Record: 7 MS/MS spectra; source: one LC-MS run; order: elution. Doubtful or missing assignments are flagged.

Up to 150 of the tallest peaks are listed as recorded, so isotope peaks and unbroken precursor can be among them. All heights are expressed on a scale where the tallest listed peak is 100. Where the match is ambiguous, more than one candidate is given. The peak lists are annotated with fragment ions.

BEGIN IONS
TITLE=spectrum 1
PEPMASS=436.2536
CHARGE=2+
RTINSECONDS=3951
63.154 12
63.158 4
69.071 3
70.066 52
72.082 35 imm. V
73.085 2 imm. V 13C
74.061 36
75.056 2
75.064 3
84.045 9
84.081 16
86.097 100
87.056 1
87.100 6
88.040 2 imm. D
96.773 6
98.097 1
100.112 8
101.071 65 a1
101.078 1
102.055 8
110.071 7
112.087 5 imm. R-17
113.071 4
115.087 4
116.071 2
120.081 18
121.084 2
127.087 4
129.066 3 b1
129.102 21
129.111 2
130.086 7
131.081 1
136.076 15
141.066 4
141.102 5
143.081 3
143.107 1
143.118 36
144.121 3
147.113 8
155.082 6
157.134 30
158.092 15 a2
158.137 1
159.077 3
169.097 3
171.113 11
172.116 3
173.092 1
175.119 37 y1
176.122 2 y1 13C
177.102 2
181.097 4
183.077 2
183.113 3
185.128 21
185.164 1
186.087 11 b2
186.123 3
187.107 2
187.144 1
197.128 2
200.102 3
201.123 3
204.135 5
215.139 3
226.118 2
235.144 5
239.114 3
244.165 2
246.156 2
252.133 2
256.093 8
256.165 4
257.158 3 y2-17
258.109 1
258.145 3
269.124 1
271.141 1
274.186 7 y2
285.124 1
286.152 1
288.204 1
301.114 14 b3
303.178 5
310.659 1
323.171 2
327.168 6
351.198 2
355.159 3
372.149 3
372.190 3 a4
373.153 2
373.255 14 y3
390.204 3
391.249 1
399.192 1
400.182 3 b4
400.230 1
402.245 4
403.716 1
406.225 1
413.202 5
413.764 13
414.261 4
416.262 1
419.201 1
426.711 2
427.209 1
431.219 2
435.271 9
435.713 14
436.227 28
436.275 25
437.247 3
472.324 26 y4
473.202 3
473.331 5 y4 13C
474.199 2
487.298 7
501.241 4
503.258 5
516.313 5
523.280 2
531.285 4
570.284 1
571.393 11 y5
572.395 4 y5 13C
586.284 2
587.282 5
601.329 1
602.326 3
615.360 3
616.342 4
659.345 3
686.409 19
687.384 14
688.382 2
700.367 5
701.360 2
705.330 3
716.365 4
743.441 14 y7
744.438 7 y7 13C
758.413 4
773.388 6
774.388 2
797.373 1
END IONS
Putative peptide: [+57.0215]-AGDVVVVR - fairly confident
Calculated monoisotopic mass: 870.4923 Da | Bond coverage: 7 of 7 | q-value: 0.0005 | Observed mass: 870.493 Da

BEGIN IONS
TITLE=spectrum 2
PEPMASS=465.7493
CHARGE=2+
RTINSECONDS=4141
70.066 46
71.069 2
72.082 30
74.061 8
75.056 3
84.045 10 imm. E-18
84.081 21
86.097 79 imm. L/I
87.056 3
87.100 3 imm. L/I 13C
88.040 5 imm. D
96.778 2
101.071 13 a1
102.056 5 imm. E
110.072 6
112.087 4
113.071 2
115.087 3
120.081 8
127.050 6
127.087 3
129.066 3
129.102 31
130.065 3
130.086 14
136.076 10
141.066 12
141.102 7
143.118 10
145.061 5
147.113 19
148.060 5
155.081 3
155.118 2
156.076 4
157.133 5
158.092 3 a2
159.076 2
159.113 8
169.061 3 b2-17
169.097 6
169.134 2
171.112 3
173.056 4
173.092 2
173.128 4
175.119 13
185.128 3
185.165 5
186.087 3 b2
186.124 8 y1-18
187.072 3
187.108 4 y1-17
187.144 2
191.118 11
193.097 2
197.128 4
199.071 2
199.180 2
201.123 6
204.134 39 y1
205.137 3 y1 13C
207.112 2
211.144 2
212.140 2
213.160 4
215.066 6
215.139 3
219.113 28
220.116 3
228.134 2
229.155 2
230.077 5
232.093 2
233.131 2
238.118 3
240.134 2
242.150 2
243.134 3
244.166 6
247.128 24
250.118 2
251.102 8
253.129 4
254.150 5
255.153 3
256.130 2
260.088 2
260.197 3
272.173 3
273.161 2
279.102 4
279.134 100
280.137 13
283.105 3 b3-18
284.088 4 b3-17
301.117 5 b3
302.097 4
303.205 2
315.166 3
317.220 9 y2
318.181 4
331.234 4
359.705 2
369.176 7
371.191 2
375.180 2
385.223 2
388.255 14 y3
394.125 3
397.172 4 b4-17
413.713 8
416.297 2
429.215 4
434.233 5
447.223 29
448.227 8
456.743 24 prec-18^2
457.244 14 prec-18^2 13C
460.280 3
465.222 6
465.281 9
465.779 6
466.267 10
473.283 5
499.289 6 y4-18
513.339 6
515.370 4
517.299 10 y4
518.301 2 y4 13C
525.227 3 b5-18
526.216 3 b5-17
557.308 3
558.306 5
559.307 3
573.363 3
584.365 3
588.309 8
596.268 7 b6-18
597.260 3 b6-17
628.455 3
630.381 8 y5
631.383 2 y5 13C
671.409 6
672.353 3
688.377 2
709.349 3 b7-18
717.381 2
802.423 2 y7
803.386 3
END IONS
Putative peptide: QGDLEAIK[+57.0215] - leaning
Observed mass: 929.484 Da

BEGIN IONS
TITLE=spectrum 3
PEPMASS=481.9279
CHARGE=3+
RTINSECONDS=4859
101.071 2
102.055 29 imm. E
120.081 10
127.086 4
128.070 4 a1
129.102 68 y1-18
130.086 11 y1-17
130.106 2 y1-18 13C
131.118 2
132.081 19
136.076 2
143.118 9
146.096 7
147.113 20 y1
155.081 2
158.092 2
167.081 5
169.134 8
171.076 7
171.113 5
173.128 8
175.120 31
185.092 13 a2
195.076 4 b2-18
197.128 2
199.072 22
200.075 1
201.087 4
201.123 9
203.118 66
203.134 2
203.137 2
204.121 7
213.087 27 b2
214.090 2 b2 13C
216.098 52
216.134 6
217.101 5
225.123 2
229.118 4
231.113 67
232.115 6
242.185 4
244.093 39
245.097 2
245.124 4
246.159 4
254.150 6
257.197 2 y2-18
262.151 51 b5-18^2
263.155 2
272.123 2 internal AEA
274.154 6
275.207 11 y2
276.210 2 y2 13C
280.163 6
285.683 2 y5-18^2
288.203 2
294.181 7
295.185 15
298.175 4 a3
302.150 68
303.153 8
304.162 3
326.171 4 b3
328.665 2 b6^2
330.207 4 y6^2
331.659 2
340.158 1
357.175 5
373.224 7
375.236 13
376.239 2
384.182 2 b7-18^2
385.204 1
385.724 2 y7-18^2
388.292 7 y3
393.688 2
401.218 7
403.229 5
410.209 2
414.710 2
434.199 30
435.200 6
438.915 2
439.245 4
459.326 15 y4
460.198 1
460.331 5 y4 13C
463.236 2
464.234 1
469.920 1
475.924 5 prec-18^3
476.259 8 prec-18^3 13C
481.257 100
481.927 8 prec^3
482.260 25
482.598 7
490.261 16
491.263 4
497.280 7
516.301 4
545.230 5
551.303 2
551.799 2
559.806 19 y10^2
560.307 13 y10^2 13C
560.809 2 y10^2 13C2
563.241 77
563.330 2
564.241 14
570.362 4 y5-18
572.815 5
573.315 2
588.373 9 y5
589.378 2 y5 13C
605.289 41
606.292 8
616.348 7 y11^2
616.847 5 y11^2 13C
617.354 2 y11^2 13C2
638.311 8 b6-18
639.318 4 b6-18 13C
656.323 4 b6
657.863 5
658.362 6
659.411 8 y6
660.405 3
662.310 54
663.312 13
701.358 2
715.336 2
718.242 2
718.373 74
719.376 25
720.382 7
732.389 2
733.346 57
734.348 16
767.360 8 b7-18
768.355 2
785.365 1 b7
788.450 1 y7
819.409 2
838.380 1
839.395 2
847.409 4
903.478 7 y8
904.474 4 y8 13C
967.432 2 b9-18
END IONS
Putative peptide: [+26.0157]-EGISKDEAEALKK - tentative
Observed mass: 1442.762 Da

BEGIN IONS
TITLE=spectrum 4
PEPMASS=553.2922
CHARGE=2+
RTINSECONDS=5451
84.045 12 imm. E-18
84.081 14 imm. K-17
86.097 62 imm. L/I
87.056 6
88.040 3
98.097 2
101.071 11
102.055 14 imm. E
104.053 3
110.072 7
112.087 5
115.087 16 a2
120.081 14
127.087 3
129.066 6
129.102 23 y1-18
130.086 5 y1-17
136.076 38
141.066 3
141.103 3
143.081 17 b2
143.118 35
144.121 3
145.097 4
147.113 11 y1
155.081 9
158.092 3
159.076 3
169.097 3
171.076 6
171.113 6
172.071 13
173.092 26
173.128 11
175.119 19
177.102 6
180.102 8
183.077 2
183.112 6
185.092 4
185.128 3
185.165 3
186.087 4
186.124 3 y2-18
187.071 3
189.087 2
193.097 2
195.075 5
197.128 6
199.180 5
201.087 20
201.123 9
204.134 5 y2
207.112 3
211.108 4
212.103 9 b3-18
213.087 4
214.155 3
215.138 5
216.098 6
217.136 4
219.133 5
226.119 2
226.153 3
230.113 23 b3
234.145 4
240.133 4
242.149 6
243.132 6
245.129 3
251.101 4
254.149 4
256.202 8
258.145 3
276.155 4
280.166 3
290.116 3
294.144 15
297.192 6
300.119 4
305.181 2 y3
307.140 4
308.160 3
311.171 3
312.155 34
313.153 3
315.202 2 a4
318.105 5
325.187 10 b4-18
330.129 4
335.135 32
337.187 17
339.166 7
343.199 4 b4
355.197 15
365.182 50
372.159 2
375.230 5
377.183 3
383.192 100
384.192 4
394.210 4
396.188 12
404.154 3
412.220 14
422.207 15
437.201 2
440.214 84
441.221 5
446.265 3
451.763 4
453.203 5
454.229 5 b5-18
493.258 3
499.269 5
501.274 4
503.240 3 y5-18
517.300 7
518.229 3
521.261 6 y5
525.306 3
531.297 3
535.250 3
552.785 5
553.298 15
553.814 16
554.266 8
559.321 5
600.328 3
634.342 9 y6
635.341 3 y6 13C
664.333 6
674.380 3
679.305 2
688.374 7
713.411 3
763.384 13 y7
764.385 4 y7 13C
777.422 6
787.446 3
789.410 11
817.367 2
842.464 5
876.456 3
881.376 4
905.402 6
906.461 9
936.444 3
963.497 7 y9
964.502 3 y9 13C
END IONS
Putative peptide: AASLEITS[+27.9949]TGK - doubtful / AASLEIT[+27.9949]STGK - doubtful / AASLEITST[+27.9949]GK - doubtful
Too few site-determining ions to place the modification firmly.
Observed mass: 1104.570 Da

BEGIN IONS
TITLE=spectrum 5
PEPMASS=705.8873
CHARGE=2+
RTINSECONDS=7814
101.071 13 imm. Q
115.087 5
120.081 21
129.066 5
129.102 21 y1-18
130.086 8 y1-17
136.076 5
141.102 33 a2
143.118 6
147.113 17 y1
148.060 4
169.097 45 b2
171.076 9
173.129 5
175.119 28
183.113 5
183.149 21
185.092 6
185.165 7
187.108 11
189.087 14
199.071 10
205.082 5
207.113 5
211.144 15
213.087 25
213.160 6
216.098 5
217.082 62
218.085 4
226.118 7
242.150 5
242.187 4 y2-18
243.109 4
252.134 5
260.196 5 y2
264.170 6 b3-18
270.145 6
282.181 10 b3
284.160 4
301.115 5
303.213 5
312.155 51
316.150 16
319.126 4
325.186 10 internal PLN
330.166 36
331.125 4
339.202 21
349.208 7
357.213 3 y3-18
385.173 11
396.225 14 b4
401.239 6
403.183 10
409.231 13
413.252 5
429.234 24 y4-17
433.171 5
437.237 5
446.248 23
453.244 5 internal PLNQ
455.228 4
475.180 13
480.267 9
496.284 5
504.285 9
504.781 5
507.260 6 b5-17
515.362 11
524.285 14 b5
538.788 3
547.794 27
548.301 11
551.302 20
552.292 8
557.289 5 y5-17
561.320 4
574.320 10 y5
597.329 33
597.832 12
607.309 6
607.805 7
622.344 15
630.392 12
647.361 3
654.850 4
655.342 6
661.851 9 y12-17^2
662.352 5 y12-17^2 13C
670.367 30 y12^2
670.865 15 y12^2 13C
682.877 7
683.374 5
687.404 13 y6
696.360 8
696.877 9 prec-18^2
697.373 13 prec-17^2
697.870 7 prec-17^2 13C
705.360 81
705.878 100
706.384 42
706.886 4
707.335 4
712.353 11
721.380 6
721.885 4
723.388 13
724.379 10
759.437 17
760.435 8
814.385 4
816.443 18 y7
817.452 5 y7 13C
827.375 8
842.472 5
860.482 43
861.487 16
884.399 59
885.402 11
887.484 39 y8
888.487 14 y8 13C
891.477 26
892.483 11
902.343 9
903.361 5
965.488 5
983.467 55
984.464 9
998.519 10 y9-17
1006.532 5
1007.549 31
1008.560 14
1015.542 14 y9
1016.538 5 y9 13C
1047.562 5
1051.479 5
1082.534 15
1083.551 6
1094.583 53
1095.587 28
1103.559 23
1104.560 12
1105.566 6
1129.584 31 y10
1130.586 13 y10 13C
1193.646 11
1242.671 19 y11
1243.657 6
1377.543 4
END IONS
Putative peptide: APLNQAEIQAS[+27.9949]IK - fairly confident
Calculated monoisotopic mass: 1409.7514 Da | Bond coverage: 10 of 12 | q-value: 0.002 | Observed mass: 1409.760 Da

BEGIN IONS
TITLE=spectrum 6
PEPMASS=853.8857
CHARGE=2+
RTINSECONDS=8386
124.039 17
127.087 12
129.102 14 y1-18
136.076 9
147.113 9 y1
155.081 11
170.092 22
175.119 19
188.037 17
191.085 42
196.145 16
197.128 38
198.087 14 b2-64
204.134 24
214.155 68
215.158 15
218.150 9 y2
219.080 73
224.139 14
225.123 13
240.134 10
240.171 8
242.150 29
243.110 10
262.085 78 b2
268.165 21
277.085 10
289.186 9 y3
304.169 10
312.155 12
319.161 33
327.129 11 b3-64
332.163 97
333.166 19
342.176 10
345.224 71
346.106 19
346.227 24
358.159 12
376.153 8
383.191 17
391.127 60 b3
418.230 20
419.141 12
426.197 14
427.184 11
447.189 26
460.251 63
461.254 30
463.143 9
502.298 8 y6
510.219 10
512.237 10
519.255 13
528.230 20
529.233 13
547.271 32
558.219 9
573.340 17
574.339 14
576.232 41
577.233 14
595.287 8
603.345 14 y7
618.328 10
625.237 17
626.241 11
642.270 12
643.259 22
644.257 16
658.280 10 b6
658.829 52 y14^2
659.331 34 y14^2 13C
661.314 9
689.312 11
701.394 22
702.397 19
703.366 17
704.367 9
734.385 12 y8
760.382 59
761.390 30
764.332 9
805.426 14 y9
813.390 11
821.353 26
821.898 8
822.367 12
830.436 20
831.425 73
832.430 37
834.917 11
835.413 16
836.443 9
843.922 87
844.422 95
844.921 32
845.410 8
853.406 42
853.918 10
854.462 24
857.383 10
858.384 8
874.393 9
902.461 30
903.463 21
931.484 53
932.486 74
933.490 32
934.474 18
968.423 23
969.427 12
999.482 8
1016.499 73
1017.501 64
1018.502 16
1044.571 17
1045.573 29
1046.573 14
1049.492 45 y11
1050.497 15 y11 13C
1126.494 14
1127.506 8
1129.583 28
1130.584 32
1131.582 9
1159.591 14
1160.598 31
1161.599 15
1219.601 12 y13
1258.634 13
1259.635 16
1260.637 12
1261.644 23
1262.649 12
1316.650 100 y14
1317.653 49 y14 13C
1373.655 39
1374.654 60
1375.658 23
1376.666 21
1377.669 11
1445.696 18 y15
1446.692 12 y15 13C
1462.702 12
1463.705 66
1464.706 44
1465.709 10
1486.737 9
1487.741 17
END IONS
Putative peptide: [+57.0215]-GM[+15.9949]EPGIDEAMTAAAAAK - fairly confident
Calculated monoisotopic mass: 1705.7651 Da | Bond coverage: 11 of 16 | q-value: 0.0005 | Observed mass: 1705.757 Da

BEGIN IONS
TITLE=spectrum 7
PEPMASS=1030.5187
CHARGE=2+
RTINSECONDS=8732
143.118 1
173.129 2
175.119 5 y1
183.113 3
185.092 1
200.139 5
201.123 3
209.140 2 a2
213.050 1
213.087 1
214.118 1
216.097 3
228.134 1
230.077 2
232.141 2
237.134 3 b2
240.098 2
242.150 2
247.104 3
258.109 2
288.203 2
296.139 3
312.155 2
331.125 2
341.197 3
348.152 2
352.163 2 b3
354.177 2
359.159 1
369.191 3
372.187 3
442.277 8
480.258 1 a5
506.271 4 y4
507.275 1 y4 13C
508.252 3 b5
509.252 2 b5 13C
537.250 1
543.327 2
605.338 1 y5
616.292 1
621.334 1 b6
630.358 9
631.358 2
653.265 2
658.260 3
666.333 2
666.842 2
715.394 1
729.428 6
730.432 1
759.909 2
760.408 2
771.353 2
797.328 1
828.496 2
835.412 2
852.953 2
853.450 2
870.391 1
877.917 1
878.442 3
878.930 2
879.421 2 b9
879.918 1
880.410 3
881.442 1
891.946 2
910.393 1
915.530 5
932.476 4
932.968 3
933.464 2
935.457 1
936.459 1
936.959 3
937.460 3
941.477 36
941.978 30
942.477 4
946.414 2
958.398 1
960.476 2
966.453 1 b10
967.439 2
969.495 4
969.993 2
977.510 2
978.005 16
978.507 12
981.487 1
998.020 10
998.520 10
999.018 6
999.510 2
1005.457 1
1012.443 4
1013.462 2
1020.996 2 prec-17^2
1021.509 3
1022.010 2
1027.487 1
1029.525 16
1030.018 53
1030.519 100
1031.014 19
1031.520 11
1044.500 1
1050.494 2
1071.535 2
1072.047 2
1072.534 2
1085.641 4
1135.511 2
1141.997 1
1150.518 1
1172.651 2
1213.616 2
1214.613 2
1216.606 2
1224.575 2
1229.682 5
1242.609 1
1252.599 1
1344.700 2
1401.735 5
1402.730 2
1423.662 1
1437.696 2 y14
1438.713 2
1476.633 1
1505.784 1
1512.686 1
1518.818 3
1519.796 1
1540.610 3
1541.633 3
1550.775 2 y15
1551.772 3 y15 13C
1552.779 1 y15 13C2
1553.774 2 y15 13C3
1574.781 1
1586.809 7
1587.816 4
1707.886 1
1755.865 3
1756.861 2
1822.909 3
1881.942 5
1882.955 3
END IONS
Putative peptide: HVDGVIGNSSSGLTEVPSFR via the M+2 peak - fairly confident
Calculated monoisotopic mass: 2057.0178 Da | Bond coverage: 9 of 19 | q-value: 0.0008 | Observed mass: 2059.023 Da (M+2 peak)

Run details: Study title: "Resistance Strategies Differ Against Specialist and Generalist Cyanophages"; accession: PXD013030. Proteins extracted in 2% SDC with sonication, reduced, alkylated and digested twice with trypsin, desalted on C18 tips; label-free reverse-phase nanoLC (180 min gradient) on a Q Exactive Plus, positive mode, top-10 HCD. Conditions of this sample: organism: Synechococcus; treatment: cyanophage infection. Proteolytic enzyme: trypsin. The technique used to fragment the peptides was HCD.